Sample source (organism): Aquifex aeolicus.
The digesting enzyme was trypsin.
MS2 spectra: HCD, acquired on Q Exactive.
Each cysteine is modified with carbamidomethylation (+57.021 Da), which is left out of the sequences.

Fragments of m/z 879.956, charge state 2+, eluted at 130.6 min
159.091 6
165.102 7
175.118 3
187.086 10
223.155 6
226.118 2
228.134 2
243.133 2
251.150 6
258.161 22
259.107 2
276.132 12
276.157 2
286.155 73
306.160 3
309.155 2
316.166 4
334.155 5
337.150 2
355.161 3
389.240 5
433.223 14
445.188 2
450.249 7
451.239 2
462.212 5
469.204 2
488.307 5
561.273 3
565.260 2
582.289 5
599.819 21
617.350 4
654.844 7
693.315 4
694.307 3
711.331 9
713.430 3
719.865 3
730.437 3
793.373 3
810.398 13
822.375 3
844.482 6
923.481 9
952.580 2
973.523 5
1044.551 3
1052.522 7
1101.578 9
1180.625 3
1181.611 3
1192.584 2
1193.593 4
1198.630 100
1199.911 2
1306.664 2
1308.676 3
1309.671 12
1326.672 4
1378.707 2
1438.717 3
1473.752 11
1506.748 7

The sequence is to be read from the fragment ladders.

The precursor ion (m/z 879.956, charge 2+) has a neutral mass of 1757.897 Da.

From a start of water plus a proton (19.018), the y ions read from the C-terminal end:
y2 276.157: +257.139 = possibly E + K, or R + T
y3 389.240: +113.083 = L/I
y4 488.307: +99.067 = V
y5 617.350: +129.043 = E
y6 730.437: +113.087 = L/I
y7 844.482: +114.045 = N
y8 973.523: +129.041 = E
y9 1044.551: +71.028 = A
y10 1101.578: +57.027 = G
y11 1198.630: +97.052 = P
y12 1326.672: +128.042 = Q
y13 1473.752: +147.080 = F
Final y -> MH+: 285.15 = possibly E + R, or V + W

Take a proton (1.007) as the start and read the b series from the N-terminus:
b2 286.155: +285.148 = possibly E + R, or V + W
b3 433.223: +147.068 = F
b4 561.273: +128.050 = Q

Together the steps give [285.148 Da]FQPGAENLEVL[257.139 Da], with each open stretch written as its mass. Any L could be I.

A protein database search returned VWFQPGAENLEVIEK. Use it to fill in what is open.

285.148 Da is VW, whose residues add up to 285.148.
257.139 Da is EK, whose residues add up to 257.138.
Total: 1757.899 Da calculated, 1757.897 Da from the precursor.

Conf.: 99%
Identified fragments: 159.091 [immonium W], 226.118 [int QP], 228.134 [int NL], 243.133 [int LE], 258.161 [a2], 276.132 [int FQ], 276.157 [y2], 286.155 [b2], 306.160 [int WF-CO], 334.155 [int WF], 355.161 [int PGAE], 389.240 [y3], 433.223 [b3], 462.212 [int WFQ], 469.204 [int PGAEN], 488.307 [y4], 561.273 [b4], 582.289 [int PGAENL], 599.819 [y11++], 617.350 [y5], 654.844 [y12-H2O++], 730.437 [y6], 844.482 [y7], 973.523 [y8], 1044.551 [y9], 1101.578 [y10], 1180.625 [y11-H2O], 1181.611 [y11-NH3], 1198.630 [y11], 1308.676 [y12-H2O], 1309.671 [y12-NH3], 1326.672 [y12], 1473.752 [y13]